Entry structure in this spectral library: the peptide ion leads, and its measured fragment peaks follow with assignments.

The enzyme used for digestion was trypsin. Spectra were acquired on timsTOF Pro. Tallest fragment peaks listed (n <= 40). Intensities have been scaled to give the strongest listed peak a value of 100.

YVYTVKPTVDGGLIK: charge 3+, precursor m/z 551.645
226.153;9 "int(KP)"
230.076;8 "int(DGG)"
235.142;7 "a2"
265.117;11 "int(YT)"
271.182;5
315.165;6
318.178;7
343.159;8 "int(DGGL)"
346.173;5
347.175;6
394.171;9
413.203;9 "int(PTVD)"
428.176;8
430.299;5 "y4"
450.262;7 "y9++"
476.889;5
487.322;24 "y5"
509.232;8 "b4-H2O"
514.307;9 "y10++"
514.810;10 "y10++ M+1"
527.246;10 "b4"
602.352;27 "y6"
612.333;24
614.868;10
622.315;19
640.331;10
655.341;10
683.330;6
696.399;6
701.414;21 "y7"
725.422;11
740.439;9
761.445;5
768.422;23
802.465;11 "y8"
812.457;6
881.514;14 "y9-H2O"
899.518;100 "y9"
1018.514;8
1027.612;25 "y10"
Probability correct: 99%

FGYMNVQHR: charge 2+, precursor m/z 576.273
221.094;6
221.101;3
267.109;4
312.177;10 "y2"
327.679;3
330.694;4
363.178;4
392.695;3 "y6++"
405.195;5
409.155;11 "int(YMN)"
422.226;7 "y3-H2O"
423.206;6 "y3-NH3"
437.182;3
440.234;21 "y3"
448.220;4
450.217;6
480.240;5
494.728;3
502.742;5 "y8++"
522.278;4 "y4-NH3"
539.302;40 "y4"
595.279;3
619.297;5
636.318;17 "y5-NH3"
653.346;100 "y5"
664.318;14
676.266;4
725.355;3
743.366;3
766.358;8
784.386;93 "y6"
795.358;5
938.521;9
947.456;27 "y7"
958.400;8
958.421;3
969.434;4
987.447;4 "y8-NH3"
1004.471;38 "y8"
1004.549;4
Probability correct: 99%

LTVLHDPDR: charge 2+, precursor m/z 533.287
197.128;4 "b2-H2O"
217.140;4
223.152;5
225.101;8
253.091;13 "int(HD)"
275.143;5
296.125;4
297.199;6
310.139;5
320.145;23 "y5++"
341.191;5
351.201;4
358.207;5
366.172;7
367.182;6
370.174;10 "y3-NH3"
384.224;4
387.187;22
387.200;100 "y3"
395.200;8
412.227;5
437.199;5
443.152;4
446.219;5
454.266;8
465.172;5 "int(HDPD)"
465.247;6 "int(VLHD)"
467.183;4
485.197;5 "y4-NH3"
502.226;29 "y4"
578.279;5
594.362;4
622.253;10 "y5-NH3"
639.283;47 "y5"
752.366;65 "y6"
752.406;4
851.433;27 "y7"
853.508;5
950.567;13
952.483;10 "y8"
Probability correct: 99%

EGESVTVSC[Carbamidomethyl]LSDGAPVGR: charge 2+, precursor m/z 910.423
343.104;10
373.116;12
421.280;5
428.246;7
428.260;31 "y4"
474.218;7 "a5"
484.201;12 "b5-H2O"
502.213;6 "b5"
556.323;7 "y6"
567.240;10
573.201;7
585.250;15 "b6-H2O"
666.307;11
671.341;11 "y7"
684.318;18 "b7-H2O"
697.314;9
702.330;9 "b7"
758.376;14 "y8"
826.354;9
871.462;9 "y9"
880.385;7
939.438;7
1031.495;7 "y10"
1032.496;9 "y10 M+1"
1033.484;5
1118.523;32 "y11"
1149.576;14
1217.605;9 "y12"
1246.631;100
1318.635;20 "y13"
1361.659;5
1458.712;30
1458.717;9
1504.737;5 "y15"
1600.730;5
1618.742;28
1783.846;7
1800.853;7
1818.746;8
1819.844;41 "precursor"
Probability correct: 99%

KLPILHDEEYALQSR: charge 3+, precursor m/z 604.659
251.149;7 "int(LH)"
324.229;7 "int(LPI)"
390.215;8
391.210;9
392.234;12
393.232;12
434.128;7
449.466;6
451.683;7
453.106;5
503.288;8 "y4"
518.122;6
521.147;7
526.138;6
562.206;5
574.329;16 "y5"
576.310;8 "int(PILHD)"
615.789;15
630.245;6
677.370;11
680.827;41 "y11++"
691.255;6
737.393;16 "y6"
745.280;6
785.967;6
790.336;6
834.395;7
835.393;7
847.942;6
859.367;5
866.429;23 "y7"
958.465;6
995.471;32 "y8"
1110.503;71 "y9"
1247.558;10
1247.565;64 "y10"
1360.655;6 "y11"
1473.719;19 "y12"
1570.782;100 "y13"
1683.866;28 "y14"
Probability correct: 99%

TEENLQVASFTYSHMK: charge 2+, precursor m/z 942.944
225.120;1
231.094;1 "b2"
332.229;1
415.213;2 "y3"
416.223;1
474.180;4 "b4"
502.246;2 "y4"
541.242;1
559.274;3 "a5"
567.263;1
570.242;3 "b5-NH3"
572.245;1
582.250;1
587.265;6 "b5"
604.289;1
665.306;4 "y5"
680.289;2
697.303;4
707.362;1
715.326;9 "b6"
757.371;1
766.355;5 "y6"
797.369;5 "b7-NH3"
814.392;5 "b7"
913.420;3 "y7"
920.872;1
925.391;1
926.422;1
933.936;2 "precursor-H2O++"
934.437;3 "precursor-NH3++"
1000.454;5 "y8"
1071.490;8 "y9"
1133.527;2
1170.564;6 "y10"
1298.613;5 "y11"
1654.786;10 "y14"
1831.818;3
1868.850;9
1884.877;100 "precursor"
1886.800;3
Probability correct: 99%